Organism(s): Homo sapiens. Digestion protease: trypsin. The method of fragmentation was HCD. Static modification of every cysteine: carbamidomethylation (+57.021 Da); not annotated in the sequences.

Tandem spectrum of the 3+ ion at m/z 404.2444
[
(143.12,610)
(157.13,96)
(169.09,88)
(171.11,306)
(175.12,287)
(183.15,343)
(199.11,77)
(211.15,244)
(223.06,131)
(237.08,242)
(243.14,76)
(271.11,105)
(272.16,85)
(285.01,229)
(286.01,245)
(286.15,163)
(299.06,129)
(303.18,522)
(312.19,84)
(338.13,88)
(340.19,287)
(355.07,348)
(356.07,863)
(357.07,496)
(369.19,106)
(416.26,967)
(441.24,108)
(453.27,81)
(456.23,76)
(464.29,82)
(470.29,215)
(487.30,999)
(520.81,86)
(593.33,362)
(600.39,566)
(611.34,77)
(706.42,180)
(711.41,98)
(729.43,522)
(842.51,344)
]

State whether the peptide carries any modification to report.
The answer is no.

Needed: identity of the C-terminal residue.
Arginine [R].

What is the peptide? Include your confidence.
{"GLTPLELALQR": "99%"}

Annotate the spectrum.
175.12: y1+, 303.18: y2+, 416.26: y3+, 487.30: y4+, 600.39: y5+, 729.43: y6+, 842.51: y7+, 470.29: y8++, 520.81: y9++, 171.11: b2+, 272.16: b3+, 611.34: b6+, 286.15: y2-NH3+, 711.41: y6-H2O+, 464.29: b5-H2O+, 593.33: b6-H2O+, 706.42: b7-H2O+, 143.12: a2+, 183.15: PL-CO internal, 199.11: TP internal, 211.15: PL internal, 243.14: LE internal, 312.19: LTP internal, 340.19: PLE internal, 441.24: TPLE internal, 453.27: PLEL internal